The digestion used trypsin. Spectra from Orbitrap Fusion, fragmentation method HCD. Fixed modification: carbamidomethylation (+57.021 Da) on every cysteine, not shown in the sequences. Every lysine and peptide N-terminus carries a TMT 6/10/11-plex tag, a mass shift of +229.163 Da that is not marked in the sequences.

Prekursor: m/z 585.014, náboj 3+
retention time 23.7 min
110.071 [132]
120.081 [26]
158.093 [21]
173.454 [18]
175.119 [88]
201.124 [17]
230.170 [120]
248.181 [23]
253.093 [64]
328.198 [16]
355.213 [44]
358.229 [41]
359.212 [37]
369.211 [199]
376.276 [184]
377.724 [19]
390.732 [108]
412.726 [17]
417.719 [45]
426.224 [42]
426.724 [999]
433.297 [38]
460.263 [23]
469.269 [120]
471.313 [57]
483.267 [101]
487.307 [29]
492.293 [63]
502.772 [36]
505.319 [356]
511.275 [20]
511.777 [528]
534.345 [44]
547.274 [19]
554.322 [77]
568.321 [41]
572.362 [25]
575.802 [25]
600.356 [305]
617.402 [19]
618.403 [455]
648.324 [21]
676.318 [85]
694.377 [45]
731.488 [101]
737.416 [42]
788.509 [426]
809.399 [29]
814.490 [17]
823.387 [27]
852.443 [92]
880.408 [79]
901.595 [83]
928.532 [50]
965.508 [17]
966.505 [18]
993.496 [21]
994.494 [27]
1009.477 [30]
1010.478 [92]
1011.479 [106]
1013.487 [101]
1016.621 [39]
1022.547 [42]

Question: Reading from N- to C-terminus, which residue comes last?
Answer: Lysine, written K.

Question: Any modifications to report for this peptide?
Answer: Negative.

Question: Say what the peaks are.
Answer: y1 at 376.276; y2 at 505.319; y3 at 618.403; y4 at 731.488; y5 at 788.509; y6 at 901.595; y7 at 1016.621; b1 at 358.229; b2 at 471.313; b3 at 600.356; b4 at 737.416; b4²⁺ at 369.211; b5 at 852.443; b5²⁺ at 426.724; b6²⁺ at 483.267; b7 at 1022.547; b7²⁺ at 511.777; b8²⁺ at 568.321; y2-H2O at 487.307; b5-H2O²⁺ at 417.719; b7-H2O²⁺ at 502.772; a3 at 572.362; internal HD at 253.093; immonium H at 110.071; intact tag at 230.170

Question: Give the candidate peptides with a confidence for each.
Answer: QLEHDIGIIEK (secure, 99%)

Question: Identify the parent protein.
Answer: Enkurin (ENKUR, Q8TC29), residues 236 to 246.

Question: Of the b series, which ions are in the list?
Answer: b1, b2, b3, b4, b5, b6, b7 and b8.

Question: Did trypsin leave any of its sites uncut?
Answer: It has none.

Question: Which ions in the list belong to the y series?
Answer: y1, y2, y3, y4, y5, y6 and y7.